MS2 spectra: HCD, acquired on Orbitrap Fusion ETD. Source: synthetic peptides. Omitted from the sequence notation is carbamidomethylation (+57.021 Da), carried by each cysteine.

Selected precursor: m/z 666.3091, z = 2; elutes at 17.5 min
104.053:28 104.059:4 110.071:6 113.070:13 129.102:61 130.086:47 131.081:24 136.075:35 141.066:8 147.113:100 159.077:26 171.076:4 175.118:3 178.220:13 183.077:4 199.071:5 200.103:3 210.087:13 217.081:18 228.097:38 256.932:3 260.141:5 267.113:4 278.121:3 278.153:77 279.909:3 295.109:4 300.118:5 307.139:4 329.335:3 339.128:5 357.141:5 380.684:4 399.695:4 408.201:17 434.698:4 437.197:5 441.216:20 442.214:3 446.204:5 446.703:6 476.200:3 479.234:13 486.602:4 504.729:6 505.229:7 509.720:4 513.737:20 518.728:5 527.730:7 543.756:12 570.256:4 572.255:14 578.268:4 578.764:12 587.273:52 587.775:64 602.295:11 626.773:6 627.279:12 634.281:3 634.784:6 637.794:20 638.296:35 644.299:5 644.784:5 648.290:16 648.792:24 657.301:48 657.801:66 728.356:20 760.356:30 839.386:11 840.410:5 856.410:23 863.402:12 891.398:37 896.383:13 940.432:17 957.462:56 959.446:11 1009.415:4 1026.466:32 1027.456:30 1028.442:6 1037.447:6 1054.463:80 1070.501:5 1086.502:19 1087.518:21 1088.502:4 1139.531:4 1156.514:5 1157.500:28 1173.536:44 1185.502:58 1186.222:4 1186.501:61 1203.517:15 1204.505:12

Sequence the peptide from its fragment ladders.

Precursor: m/z 666.3091; charge: 2+; neutral mass: 1330.604 Da.

For the y series, read from the C-terminus and start from water plus a proton (19.018):
y1 147.113: +128.095 = K
y2 278.153: +131.040 = M
y3 441.216: +163.063 = Y
y4 572.255: +131.039 = M
y5 728.356: +156.101 = R
y6 856.410: +128.054 = Q
y7 957.462: +101.052 = T
y8 1086.502: +129.040 = E
y9 1173.536: +87.034 = S
From the last y ion to the intact peptide (MH+): 158.07 = tentatively A + S, or G + T, order unknown

b series, N-terminal residue first, counted from a proton (1.007):
b2 159.077: +158.070 = tentatively A + S, or G + T, order unknown
b(n) 476.200: +317.123 = tentatively M + W, order unknown
b(n) 760.356: +284.156 = tentatively Q + R, order unknown
b(n) 891.398: +131.042 = M
b(n) 1054.463: +163.065 = Y
b(n) 1185.502: +131.039 = M
Last b ion to MH+ minus water: 128.10 = K

Together the steps give <158.070>SETQRMYMK, with each open stretch written as its mass.

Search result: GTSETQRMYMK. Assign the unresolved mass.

GT accounts for the 158.070 gap (calc. 158.069).
Calculated mass 1330.601 Da; observed 1330.604 Da.

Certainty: almost certain
Labelled peaks:
- imm(M), 104.053
- y1-H2O, 129.102
- y1-NH3, 130.086
- a2, 131.081
- imm(Y), 136.075
- b2-H2O, 141.066
- y1, 147.113
- b2, 159.077
- internal SE-H2O, 199.071
- internal SE, 217.081
- b3-H2O, 228.097
- y2-H2O, 260.141
- internal MY-CO, 267.113
- y2, 278.153
- internal MY, 295.109
- b4-H2O, 357.141
- b7 2+, 380.684
- b8-H2O 2+, 437.197
- y3, 441.216
- y3 13C, 442.214
- b8 2+, 446.204
- b8 2+ 13C, 446.703
- b5, 476.200
- y7 2+, 479.234
- b9-H2O 2+, 518.728
- b9 2+, 527.730
- y8 2+, 543.756
- y4, 572.255
- y9-H2O 2+, 578.268
- y9-NH3 2+, 578.764
- y9 2+, 587.273
- y9 2+ 13C, 587.775
- y10 2+, 637.794
- prec-H2O 2+, 657.301
- prec-NH3 2+, 657.801
- y5, 728.356
- b7, 760.356
- y6-NH3, 839.386
- y6, 856.410
- a8, 863.402
- b8, 891.398
- y7-NH3, 940.432
- y7, 957.462
- a9, 1026.466
- a9 13C, 1027.456
- a9 13C2, 1028.442
- b9-NH3, 1037.447
- b9, 1054.463
- y8, 1086.502
- y8 13C, 1087.518
- y9-NH3, 1156.514
- a10, 1157.500
- y9, 1173.536
- b10, 1185.502
- b10 13C, 1186.501